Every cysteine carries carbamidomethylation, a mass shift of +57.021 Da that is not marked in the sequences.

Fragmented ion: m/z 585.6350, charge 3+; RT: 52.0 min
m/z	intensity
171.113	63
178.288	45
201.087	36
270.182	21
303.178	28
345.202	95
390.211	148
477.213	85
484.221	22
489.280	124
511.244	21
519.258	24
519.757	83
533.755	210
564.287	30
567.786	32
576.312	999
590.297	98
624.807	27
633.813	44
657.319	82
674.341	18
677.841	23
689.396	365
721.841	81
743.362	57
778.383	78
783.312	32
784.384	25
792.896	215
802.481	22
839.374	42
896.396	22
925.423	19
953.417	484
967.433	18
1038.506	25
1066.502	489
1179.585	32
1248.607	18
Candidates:
* AVVMDHDANIISVSQR | 0.99
PTMs: none; Chemical formula: C73H123N23O25S; Mass error: +2.9 ppm; Share of listed intensity explained: 86%; Protein: Glycerol kinase (glpK, P0A6F4); Observed mass: 1753.883 Da; Order not shown by the fragments: A1-V2, D5-A8, Q15-R16
Explained peaks: y5 (576.312), b10 (1066.502), b9 (953.417), y6 (689.396), y14(2+) (792.896), b10(2+) (533.755), y3 (390.211), y4 (489.280), b11(2+) (590.297), y6(2+) (345.202), b9(2+) (477.213), b2 (171.113), y13(2+) (743.362), b12(2+) (633.813), b8 (839.374), b11 (1179.585), y2 (303.178), b12-H2O(2+) (624.807), a10 (1038.506), y14-NH3(2+) (784.384), y12(2+) (677.841), y7 (802.481), b3 (270.182), a9 (925.423), b12-H2O (1248.607), b13-H2O(2+) (674.341)

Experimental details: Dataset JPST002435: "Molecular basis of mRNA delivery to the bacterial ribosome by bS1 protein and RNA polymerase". Biological source: Escherichia coli. The study examines how the 30S ribosomal subunit is recruited to mRNAs by ribosomal protein bS1 and RNA polymerase, combining cryo-EM, single-molecule fluorescence and whole-cell cross-linking mass spectrometry. These runs are peptide size-exclusion fractions of one cross-linked E. coli sample enriched by RNA polymerase (RpoB) pull-down, each injected once or twice. Experimental condition: fraction: peptide SEC fraction 10. Protein cleavage by trypsin. MS/MS on Orbitrap Fusion Lumos, fragmentation by HCD.